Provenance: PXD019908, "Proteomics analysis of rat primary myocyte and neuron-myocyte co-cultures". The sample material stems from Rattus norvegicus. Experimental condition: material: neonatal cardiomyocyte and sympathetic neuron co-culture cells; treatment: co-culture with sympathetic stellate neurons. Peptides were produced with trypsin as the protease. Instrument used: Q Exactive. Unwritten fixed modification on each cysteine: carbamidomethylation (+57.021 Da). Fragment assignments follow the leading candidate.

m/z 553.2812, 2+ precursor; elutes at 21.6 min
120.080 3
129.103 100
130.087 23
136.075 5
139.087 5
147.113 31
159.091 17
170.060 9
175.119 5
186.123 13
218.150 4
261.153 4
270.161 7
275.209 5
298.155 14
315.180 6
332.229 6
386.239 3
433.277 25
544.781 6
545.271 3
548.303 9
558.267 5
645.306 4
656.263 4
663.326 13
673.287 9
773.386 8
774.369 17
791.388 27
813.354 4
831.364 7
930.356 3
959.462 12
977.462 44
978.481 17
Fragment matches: 129.103: y1-H2O+, 130.087: y1-NH3+, 147.113: y1+, 159.091: Imm-W, 186.123: int. GK, 275.209: y2+, 298.155: b2-NH3+, 315.180: b2+, 332.229: y3+, 433.277: y4+, 544.781: precursor-NH3++, 548.303: y5+, 558.267: b4+, 656.263: b5-NH3+, 663.326: y6+, 673.287: b5+, 773.386: y7-H2O+, 774.369: y7-NH3+, 791.388: y7+, 813.354: b7-H2O+, 831.364: b7+, 959.462: b8+, 977.462: y8+
Putative IDs: {"KWQDDTGKK": "90%"}
Mods: none
Chemical formula: C48H76N14O16
Monoisotopic mass: 1104.5564 Da
Error: -7.7 ppm
Bond coverage: 8 of 8
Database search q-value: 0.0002
Species: Rattus norvegicus
Measured neutral mass: 1104.548 Da